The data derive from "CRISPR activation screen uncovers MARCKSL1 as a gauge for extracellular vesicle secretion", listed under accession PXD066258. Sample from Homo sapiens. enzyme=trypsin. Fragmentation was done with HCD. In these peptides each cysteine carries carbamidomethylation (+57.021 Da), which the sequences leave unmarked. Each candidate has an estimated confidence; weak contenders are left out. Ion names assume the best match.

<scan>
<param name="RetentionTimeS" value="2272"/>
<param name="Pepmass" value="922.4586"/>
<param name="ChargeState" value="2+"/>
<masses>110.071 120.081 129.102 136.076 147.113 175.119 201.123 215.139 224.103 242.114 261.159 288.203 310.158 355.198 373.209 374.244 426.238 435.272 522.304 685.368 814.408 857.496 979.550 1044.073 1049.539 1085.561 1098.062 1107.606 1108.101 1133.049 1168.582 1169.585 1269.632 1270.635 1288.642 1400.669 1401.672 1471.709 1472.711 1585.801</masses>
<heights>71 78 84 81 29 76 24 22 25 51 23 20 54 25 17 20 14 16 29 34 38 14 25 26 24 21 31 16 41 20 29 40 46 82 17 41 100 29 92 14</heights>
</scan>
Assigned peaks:
  120.081 imm. F
  136.076 imm. Y
  175.119 y1
  215.139 internal TL
  242.114 b3-H2O
  261.159 internal FL
  288.203 y2
  355.198 b4-H2O
  373.209 b4
  426.238 b5-H2O
  435.272 y3
  522.304 y4
  685.368 y5
  814.408 y6
  1168.582 y7
  1169.585 y7 M+1
  1269.632 y8
  1400.669 y9
  1471.709 y10
Top hit: ASTLAMTK[+226.0776]EYSFLR (fairly high, 90%)
Modifications: biotinylation on K8
Formula: C82H130N20O24S2
Precursor mass error: +1.0 ppm
Share of listed intensity explained: 46%
Backbone bonds with an ion: 10 of 13